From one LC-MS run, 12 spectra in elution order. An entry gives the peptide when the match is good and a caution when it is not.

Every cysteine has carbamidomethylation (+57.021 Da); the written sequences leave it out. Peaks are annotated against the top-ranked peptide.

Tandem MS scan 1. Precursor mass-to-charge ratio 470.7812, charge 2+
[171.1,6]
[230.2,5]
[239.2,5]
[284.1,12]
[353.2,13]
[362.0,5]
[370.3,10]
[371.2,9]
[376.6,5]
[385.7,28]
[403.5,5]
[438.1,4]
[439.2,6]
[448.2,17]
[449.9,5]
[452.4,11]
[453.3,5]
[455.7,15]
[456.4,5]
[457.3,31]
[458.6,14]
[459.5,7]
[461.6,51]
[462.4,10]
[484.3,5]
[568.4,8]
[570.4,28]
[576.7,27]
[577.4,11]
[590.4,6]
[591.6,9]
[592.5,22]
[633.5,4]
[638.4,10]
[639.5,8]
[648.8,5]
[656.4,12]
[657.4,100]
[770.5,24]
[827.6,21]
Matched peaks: 370.3 y4+, 457.3 y5+ +S, 570.4 y6+ +L, 657.4 y7+ +S, 770.5 y8+ +I, 385.7 y8++, 827.6 y9+ +G, 171.1 b2+ +LG, 371.2 b4+ +IS, 484.3 b5+ +L, 456.4 a5+, 353.2 b4-H2O+ or y4-NH3+, 461.6 precursor-H2O++
Possible sequences: {"LGISLSGTGK[Label:13C(6)15N(2)]": "very strong"}
Chemical formula: C34[13C]6H73N9[15N]2O14
Source protein: Small ribosomal subunit protein uS4 (rpsD, A6QHQ3)
Species: Staphylococcus aureus

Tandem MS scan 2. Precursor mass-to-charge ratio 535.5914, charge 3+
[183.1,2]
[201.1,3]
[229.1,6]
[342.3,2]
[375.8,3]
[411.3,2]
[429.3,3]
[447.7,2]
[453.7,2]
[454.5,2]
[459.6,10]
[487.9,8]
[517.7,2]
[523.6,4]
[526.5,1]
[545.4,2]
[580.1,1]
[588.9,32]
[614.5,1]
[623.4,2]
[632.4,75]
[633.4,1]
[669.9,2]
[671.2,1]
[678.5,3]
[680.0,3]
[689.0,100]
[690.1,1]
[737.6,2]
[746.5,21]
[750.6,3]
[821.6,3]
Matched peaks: 750.6 y6+, 375.8 y6++, 487.9 y8++ +SH, 588.9 y10++ +SD, 689.0 y12++ +IS, 459.6 y12+++, 746.5 y13++ +D, 229.1 b2+ +LD, 342.3 b3+ +I, 429.3 b4+ +S, 680.0 y12-H2O++, 737.6 y13-H2O++, 411.3 b4-H2O+, 201.1 a2+
Possible sequences: {"LDISSDSHPFYTGR[Label:13C(6)15N(4)]": "very strong"}
Chemical formula: C64[13C]6H103N15[15N]4O24
Source protein: Large ribosomal subunit protein bL31B (rpmE2, A6QIW4)
Species: Staphylococcus aureus

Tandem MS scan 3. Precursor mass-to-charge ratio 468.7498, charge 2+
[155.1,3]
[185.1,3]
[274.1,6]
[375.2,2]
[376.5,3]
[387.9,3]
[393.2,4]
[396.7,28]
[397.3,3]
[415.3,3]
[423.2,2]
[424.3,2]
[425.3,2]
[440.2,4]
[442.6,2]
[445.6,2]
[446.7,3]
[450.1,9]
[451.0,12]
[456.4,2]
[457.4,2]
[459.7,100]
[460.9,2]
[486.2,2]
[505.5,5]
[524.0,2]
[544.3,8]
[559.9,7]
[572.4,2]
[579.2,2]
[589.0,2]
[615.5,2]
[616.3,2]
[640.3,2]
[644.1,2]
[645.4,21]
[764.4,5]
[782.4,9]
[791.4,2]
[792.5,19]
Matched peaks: 155.1 y1+ +K[Label:13C(6)15N(2)], 415.3 y3+ +FI, 544.3 y4+ +E, 645.4 y5+ +T, 792.5 y6+ +F, 396.7 y6++, 440.2 y7++ +S, 393.2 b4+, 782.4 b7+ +EFI, 397.3 y3-H2O+, 274.1 b3-H2O+, 375.2 b4-H2O+, 764.4 b7-H2O+, 459.7 precursor-H2O++
Possible sequences: {"GSFTEFIK[Label:13C(6)15N(2)]": "very strong"}
Chemical formula: C38[13C]6H65N7[15N]2O13
Source protein: Capsular polysaccharide synthesis enzyme CapF (capF, A0A0H3KDF0)
Species: Staphylococcus aureus

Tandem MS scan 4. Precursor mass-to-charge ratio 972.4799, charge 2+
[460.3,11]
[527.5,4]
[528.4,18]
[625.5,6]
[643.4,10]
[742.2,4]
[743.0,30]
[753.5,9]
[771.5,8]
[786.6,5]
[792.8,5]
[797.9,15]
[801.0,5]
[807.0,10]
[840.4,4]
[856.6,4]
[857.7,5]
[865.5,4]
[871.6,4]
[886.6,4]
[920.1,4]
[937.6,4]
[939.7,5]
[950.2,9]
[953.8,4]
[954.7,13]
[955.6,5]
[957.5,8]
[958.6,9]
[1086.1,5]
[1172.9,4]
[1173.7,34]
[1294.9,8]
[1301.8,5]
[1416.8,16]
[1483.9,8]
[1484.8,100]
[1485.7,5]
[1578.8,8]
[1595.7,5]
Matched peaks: 528.4 y4+, 643.4 y5+ +D, 871.6 y7+ +DI, 958.6 y8+ +S, 1173.7 y10+ +SQ, 1484.8 y13+ +PDV, 743.0 y13++, 807.0 y14++ +Q, 856.6 y15++ +V, 460.3 b4+, 771.5 b7+ +PDV, 1301.8 b12+, 1416.8 b13+ +D, 625.5 y5-H2O+, 797.9 y14-H2O++, 753.5 b7-H2O+, 840.4 b8-H2O+, 1485.7 y13+ M+1
Possible sequences: {"MTVQPDVSQSDIDPLYK[Label:13C(6)15N(2)]": "very strong"}
Chemical formula: C78[13C]6H134N18[15N]2O30S
Source protein: Uncharacterized protein (NWMN_2063, A0A0H3KE83)
Species: Staphylococcus aureus

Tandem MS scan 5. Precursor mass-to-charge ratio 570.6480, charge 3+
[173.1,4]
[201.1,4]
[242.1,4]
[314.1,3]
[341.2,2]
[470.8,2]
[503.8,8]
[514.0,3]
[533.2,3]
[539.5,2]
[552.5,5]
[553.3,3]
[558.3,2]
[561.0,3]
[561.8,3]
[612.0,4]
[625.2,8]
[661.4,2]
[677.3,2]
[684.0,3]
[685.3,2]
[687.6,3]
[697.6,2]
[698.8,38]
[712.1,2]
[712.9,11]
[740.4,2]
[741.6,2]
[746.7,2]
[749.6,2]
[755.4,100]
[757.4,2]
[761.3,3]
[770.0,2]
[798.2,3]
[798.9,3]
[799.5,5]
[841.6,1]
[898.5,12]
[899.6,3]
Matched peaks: 698.8 y12++, 755.4 y13++ +L, 201.1 b2+ +SL, 314.1 b3+ +L, 173.1 a2+
Possible sequences: {"SLLFSQLGEDLSK[Label:13C(6)15N(2)]EK[Label:13C(6)15N(2)]": "weak"}

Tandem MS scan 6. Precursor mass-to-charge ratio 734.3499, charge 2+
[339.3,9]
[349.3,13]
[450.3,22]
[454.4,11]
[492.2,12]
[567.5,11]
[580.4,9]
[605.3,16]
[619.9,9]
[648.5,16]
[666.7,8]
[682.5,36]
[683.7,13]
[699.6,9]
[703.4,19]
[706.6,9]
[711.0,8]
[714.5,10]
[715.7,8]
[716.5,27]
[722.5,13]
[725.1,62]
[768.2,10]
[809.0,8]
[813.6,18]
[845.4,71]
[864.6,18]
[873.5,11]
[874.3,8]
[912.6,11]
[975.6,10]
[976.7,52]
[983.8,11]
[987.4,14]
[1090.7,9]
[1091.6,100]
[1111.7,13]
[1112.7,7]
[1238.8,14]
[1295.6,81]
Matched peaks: 339.3 y3+ +LAK[Label:13C(6)15N(2)], 454.4 y4+ +D, 567.5 y5+ +L, 682.5 y6+ +D, 845.4 y7+ +Y, 976.7 y8+ +M, 1091.6 y9+ +D, 1238.8 y10+ +F, 619.9 y10++, 1295.6 y11+ +G, 648.5 y11++, 492.2 b5+, 605.3 b6-H2O+, 1111.7 b10-H2O+, 349.3 a4+, 725.1 precursor-H2O++, 1112.7 b10-H2O+ M+1
Possible sequences: {"TAGFDMYDLDLAK[Label:13C(6)15N(2)]": "very strong"}
Chemical formula: C59[13C]6H98N12[15N]2O22S

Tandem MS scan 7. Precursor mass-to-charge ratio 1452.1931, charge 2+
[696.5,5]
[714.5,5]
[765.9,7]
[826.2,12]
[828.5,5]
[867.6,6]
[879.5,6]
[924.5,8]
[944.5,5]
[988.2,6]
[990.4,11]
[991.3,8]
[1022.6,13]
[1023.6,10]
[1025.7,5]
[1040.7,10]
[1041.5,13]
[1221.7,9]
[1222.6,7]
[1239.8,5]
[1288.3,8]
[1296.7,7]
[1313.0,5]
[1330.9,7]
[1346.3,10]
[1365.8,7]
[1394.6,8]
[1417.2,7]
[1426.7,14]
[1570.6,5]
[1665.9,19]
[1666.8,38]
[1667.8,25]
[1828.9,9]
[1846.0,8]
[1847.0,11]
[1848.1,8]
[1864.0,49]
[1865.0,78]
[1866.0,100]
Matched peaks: 990.4 y7+, 1665.9 y14+, 1864.0 y16+ +PT, 1040.7 b11+, 696.5 y5-NH3+, 1846.0 y16-H2O+, 1847.0 y16-NH3+, 867.6 b9-NH3+, 924.5 b10-NH3+, 1022.6 b11-H2O+, 1221.7 b13-NH3+, 991.3 y7+ M+1, 1222.6 b13-NH3+ M+1, 1848.1 y16-NH3+ M+1
Possible sequences: {"DVVATGVQNGVPTPGFSSSINYYDSYR[Label:13C(6)15N(4)]": "weak"}

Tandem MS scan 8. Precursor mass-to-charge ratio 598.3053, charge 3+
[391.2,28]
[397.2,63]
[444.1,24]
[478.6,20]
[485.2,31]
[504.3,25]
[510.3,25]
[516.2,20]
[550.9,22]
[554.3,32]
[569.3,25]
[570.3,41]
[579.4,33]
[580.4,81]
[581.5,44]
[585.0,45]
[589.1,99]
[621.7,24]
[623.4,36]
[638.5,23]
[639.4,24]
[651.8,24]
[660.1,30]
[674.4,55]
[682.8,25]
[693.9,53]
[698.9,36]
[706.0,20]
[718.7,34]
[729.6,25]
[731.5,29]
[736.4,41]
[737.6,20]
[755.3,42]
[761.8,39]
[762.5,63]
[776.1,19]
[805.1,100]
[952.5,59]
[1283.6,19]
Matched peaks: 397.2 y3+ +IVR[Label:13C(6)15N(4)], 510.3 y4+ +I, 638.5 y5+ +Q, 516.2 y8++ +DYD, 682.8 y11++ +YGI, 762.5 b7+, 1283.6 b11+, 698.9 b12++ +I, 755.3 b13++ +I, 731.5 y12-H2O++, 569.3 b10-H2O++, 805.1 y13++ or b14++
Possible sequences: {"ALEDYGIDYDQIIVR[Label:13C(6)15N(4)]": "strong"}
Chemical formula: C74[13C]6H123N15[15N]4O27
Source protein: Universal stress protein family protein (NWMN_1600, A0A0H3K8R0)
Species: Staphylococcus aureus

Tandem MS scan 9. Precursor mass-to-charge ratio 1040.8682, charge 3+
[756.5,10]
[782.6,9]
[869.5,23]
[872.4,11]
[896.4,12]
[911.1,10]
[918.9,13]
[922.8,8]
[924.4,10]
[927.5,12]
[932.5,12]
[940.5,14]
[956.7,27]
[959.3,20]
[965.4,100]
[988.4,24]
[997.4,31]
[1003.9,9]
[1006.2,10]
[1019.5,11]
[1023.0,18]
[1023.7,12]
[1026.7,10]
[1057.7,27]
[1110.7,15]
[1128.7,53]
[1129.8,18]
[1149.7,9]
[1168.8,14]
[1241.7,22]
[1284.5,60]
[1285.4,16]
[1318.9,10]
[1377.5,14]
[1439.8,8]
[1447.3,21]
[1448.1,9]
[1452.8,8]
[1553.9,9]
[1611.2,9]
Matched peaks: 782.6 y8+, 869.5 y9+ +S, 956.7 y10+ +S, 1057.7 y11+ +T, 1128.7 y12+ +A, 1241.7 y13+ +I, 965.4 y20++, 1452.8 b14+, 1553.9 b15+ +T, 940.5 b19++, 997.4 b20++ +I, 1377.5 b28++, 1110.7 y12-H2O+, 1284.5 y26-H2O++, 1023.7 b21-H2O++, 1318.9 b27-H2O++, 1129.8 y12+ M+1
Possible sequences: {"AAEK[Label:13C(6)15N(2)]AGIEGLDEFLTGPTAIATSSEDAVAAAK[Label:13C(6)15N(2)]": "strong"}
Chemical formula: C122[13C]12H218N30[15N]4O50
Source protein: Large ribosomal subunit protein uL10 (rplJ, A6QEJ1)
Species: Staphylococcus aureus

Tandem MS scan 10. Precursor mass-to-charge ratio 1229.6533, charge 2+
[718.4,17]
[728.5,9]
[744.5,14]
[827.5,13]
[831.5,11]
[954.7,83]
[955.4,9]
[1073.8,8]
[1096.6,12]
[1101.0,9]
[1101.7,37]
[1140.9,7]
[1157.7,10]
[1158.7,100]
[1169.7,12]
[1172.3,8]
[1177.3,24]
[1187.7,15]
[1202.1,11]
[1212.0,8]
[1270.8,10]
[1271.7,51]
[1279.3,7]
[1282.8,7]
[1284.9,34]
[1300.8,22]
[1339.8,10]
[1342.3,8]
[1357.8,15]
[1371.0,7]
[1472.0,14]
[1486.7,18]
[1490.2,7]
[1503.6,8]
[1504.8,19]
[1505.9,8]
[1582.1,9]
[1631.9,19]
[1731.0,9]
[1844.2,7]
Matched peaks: 744.5 y8+, 954.7 y10+ +PL, 1101.7 y11+ +F, 1158.7 y12+ +G, 1271.7 y13+ +I, 1371.0 y14+ +V, 1472.0 y15+ +T, 1631.9 y16+ +C, 1731.0 y17+ +V, 1844.2 y18+ +L, 728.5 b7+, 827.5 b8+ +V, 1187.7 b11+ +CTV, 1300.8 b12+ +I, 1357.8 b13+ +G, 1504.8 b14+ +F, 1140.9 y12-H2O+, 1169.7 b11-H2O+, 1282.8 b12-H2O+, 1339.8 b13-H2O+, 1505.9 b14+ M+1
Possible sequences: {"LADSEVLVCTVIGFPLGASTTATK[Label:13C(6)15N(2)]": "strong"}
Chemical formula: C102[13C]6H180N24[15N]2O36S

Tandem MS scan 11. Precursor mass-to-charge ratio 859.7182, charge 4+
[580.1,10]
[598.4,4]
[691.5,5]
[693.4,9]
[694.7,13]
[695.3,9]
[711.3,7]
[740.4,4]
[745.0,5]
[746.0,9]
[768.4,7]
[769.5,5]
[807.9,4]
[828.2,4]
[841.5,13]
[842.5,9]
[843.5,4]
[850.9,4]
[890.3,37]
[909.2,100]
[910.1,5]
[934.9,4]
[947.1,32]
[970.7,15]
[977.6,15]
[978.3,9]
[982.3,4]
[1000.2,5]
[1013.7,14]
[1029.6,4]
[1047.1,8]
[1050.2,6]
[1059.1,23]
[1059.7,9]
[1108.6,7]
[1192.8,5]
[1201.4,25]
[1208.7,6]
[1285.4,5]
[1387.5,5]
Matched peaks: 977.6 y17++, 1059.1 y18++ +Y, 1108.6 y19++ +V, 1201.4 y21++ +GQ, 1285.4 y23++ +PA, 890.3 y24+++ +V, 909.2 y25+++ +G, 947.1 y26+++ +L, 970.7 y27+++ +A, 1013.7 y28+++ +E, 598.4 b5+, 711.3 b6+ +L, 768.4 b7+ +G, 1050.2 y18-H2O++, 693.4 b6-H2O+
Possible sequences: {"SYFEALGVPAGQVYPIAYEK[Label:13C(6)15N(2)]DAIELIADK[Label:13C(6)15N(2)]IK[Label:13C(6)15N(2)]": "strong"}
Chemical formula: C142[13C]18H247N29[15N]6O47
Source protein: Uncharacterized protein (NWMN_1746, A0A0H3KHB9)
Species: Staphylococcus aureus

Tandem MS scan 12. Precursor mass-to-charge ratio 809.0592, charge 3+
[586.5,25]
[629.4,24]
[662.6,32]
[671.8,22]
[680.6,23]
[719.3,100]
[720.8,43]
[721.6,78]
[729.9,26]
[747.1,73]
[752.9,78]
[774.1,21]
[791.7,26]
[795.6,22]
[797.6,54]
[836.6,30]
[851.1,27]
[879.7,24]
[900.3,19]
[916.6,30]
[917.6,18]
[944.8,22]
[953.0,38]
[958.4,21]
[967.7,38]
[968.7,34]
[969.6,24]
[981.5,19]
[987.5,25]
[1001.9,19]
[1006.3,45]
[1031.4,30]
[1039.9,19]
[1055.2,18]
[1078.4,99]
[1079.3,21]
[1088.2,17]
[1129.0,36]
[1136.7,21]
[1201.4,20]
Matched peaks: 836.6 y7+, 967.7 y8+ +M, 586.5 b10++, 680.6 b12++ +ST, 729.9 b13++ +V, 795.6 b14++ +M, 720.8 b13-H2O++
Possible sequences: {"NQELNNDMIVSTVMSNLGFYK[Label:13C(6)15N(2)]": "weak"}

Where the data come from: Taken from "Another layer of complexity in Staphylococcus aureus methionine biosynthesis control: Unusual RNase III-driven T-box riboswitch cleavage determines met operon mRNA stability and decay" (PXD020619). Sampled organism(s): Staphylococcus aureus subsp. aureus str. Newman. Protein digestion was performed with trypsin. Fragmented using CID. The fragment scans are low resolution (about ±0.5 m/z).